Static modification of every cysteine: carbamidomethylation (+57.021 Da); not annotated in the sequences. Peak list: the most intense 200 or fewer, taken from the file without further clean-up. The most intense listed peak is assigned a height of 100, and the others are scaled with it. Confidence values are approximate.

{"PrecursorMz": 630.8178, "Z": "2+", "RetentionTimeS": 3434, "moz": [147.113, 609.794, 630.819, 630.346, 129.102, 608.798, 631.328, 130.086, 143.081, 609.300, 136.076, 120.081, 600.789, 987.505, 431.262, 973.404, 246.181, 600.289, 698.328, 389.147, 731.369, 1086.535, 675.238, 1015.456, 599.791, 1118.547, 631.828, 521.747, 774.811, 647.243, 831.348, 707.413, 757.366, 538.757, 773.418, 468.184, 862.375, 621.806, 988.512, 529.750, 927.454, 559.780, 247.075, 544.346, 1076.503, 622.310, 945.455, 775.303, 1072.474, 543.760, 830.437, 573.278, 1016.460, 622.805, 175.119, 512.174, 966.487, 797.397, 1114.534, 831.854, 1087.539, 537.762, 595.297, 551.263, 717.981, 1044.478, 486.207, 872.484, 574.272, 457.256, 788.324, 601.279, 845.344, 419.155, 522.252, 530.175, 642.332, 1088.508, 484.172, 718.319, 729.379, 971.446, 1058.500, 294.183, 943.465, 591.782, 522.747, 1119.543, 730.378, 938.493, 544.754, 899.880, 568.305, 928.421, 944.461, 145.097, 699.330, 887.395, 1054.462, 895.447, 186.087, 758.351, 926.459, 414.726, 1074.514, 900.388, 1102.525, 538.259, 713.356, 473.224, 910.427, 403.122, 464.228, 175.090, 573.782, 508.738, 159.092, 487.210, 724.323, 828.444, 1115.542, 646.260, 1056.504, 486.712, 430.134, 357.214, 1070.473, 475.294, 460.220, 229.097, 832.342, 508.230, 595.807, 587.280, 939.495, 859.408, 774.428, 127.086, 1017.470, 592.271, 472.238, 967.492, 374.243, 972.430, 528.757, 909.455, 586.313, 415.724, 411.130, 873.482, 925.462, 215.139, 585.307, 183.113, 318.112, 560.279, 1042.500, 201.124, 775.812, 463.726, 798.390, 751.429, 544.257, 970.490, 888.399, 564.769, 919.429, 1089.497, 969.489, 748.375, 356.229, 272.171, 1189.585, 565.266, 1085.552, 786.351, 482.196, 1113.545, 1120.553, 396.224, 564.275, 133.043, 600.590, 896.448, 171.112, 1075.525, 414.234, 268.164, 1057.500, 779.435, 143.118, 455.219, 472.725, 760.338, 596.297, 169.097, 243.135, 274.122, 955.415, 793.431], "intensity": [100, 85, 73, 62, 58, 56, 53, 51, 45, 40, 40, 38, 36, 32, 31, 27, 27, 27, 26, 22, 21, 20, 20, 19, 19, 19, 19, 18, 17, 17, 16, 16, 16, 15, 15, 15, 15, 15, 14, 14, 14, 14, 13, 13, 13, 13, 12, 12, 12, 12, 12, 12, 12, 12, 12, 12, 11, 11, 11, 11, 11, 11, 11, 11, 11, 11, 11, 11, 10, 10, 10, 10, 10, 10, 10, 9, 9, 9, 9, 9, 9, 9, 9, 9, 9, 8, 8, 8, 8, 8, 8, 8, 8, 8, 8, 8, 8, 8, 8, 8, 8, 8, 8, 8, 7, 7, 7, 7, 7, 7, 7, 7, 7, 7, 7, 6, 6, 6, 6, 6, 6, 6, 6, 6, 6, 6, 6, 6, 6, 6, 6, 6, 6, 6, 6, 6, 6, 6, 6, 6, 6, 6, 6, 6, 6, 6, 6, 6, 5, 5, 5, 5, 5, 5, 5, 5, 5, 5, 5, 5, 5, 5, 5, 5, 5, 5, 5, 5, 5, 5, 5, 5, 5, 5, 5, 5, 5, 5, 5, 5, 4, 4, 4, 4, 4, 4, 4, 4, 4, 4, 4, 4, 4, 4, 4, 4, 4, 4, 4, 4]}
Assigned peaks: no ion series assigned
Interpretation: no confident match

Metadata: Origin (species): Dicentrarchus labrax. Conditions of this sample: material: blood serum. Proteolysis was carried out with trypsin. Run on Orbitrap Exploris 480.